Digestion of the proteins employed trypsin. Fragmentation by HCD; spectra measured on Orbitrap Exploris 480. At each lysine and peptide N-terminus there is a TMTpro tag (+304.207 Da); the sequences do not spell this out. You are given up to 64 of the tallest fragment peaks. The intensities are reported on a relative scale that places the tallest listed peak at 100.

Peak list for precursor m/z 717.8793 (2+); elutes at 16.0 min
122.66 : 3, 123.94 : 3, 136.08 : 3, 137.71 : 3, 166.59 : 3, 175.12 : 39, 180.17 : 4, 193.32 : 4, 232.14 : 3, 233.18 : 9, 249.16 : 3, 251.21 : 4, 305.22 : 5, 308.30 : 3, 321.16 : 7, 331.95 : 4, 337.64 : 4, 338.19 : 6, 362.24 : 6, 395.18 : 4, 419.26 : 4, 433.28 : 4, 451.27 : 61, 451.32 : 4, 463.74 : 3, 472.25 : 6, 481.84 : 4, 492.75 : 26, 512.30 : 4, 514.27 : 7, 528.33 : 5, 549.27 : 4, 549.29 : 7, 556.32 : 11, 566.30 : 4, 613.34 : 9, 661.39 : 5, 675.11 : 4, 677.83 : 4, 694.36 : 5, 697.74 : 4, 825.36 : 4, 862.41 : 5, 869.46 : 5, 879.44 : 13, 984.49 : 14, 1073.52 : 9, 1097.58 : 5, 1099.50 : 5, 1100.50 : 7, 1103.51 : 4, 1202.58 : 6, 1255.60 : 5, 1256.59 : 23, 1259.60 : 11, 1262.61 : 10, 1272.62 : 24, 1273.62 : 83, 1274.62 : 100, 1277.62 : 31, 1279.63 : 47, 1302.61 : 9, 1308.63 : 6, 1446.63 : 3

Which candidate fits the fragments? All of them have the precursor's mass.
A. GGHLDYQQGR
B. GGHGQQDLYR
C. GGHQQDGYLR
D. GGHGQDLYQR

Answer: B

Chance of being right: 0.99
Peak labels:
y3 451.27
y1 175.12
b7²⁺ 492.75
b7 984.49
y7 879.44
b3 556.32
y9 1073.52
b4 613.34
y2-NH3 321.16
b8²⁺ 549.29
b1 362.24
y2 338.19
b8 1097.58
tag ion 305.22
a3 528.33
b6 869.46
y5 694.36
y7-NH3 862.41
y4 566.30
b2 419.26
y4-NH3 549.27
Y immonium 136.08